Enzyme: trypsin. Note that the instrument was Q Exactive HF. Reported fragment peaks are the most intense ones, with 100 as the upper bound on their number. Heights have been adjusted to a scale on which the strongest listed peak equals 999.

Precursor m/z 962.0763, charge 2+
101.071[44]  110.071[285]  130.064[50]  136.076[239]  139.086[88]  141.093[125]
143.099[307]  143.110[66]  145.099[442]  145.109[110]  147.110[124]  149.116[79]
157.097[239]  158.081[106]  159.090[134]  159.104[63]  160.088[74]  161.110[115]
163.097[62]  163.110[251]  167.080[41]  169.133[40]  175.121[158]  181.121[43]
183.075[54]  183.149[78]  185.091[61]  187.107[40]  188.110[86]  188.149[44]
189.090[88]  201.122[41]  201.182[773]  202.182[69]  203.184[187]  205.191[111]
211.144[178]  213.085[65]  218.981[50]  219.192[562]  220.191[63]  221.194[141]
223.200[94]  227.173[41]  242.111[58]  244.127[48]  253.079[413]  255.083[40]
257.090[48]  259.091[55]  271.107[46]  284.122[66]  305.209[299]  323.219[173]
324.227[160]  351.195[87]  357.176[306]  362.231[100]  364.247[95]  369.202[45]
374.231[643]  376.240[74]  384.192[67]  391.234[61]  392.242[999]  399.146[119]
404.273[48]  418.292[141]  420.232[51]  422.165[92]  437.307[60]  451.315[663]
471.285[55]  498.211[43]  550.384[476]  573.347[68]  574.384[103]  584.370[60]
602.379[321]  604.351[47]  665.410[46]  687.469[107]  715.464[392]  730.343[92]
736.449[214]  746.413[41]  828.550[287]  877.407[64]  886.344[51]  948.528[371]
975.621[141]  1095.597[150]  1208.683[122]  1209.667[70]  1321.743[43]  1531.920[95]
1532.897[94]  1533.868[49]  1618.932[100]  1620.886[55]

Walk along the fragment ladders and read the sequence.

The precursor m/z of 962.0763 at charge 2+ translates to a neutral mass of 1922.138 Da.

y series (read from the C-terminus; start 19.018, water plus a proton):
y1 451.315: +432.297 = K(+304.21)
y2 550.384: +99.069 = V
y3 665.410: +115.026 = D
y4 736.449: +71.039 = A
y6 948.528: +212.079 = a gap that may be D + P (this step gives no order)
y7 1095.597: +147.069 = F
y8 1208.683: +113.086 = L/I
y 1531.920: +323.237 = unidentified residues
Remaining mass between the last y ion and MH+: 391.23 = S with the terminal +304.21

b ladder as read from the N-terminus, with a proton (1.007) as the base:
b1 392.242: +391.235 = S with the terminal +304.21
b3 602.379: +210.137 = a gap that may be L/I + P (this step gives no order)
b4 715.464: +113.085 = L/I
b5 828.550: +113.086 = L/I
b6 975.621: +147.071 = F

From these steps alone: (itraq8)-S(210.137 Da)LLF(212.079 Da)ADVK(itraq8). L stands for leucine or isoleucine, which have the same mass.

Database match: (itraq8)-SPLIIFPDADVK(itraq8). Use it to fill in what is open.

210.137 = PL (calculated 210.137)
212.079 = PD (calculated 212.080)
Whole peptide: calculated 1922.134 Da, measured 1922.138.

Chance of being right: 99%
What each peak is: 284.122 internal-PDA | 324.227 internal-PLI | 364.247 a1 | 392.242 b1 | 451.315 y1 | 471.285 b2-H2O | 550.384 y2 | 574.384 a3 | 584.370 b3-H2O | 602.379 b3 | 665.410 y3 | 687.469 a4 | 715.464 b4 | 736.449 y4 | 828.550 b5 | 948.528 y6 | 975.621 b6 | 1095.597 y7 | 1208.683 y8 | 1321.743 y9 | 1531.920 y11